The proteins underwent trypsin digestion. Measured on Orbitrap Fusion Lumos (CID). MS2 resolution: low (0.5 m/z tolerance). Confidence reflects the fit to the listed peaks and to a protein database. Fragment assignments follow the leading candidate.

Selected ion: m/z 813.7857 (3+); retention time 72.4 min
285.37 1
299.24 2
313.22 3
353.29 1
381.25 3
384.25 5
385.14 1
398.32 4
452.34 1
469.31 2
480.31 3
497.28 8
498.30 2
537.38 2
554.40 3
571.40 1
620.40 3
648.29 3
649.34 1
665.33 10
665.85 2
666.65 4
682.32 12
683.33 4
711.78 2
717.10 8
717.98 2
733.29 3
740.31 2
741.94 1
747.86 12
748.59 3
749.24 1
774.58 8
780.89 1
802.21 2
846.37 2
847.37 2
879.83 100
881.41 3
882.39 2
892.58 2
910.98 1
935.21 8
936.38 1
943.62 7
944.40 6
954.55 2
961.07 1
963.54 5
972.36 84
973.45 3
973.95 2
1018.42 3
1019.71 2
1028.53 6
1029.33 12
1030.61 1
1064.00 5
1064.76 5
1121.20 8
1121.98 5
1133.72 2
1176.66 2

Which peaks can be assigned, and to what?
{"y5": 620.40, "y6": 733.29, "y7": 846.37, "y11++": 717.10, "y12++": 774.58, "y14++": 879.83, "y16++": 972.36, "y17++": 1028.53, "y18++": 1064.00, "y19++": 1121.20, "y19+++": 747.86, "b3": 313.22, "b4": 384.25, "b5": 497.28, "b6": 554.40, "b7": 682.32, "b5-NH3": 480.31, "b7-NH3": 665.33, "b4 isotope": 385.14, "b5 isotope": 498.30, "b7 isotope": 683.33}

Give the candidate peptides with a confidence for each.
VVNALGQPIDGK(tmt)GDIITDQTR
Estimated probability: 99%
Also possible: none found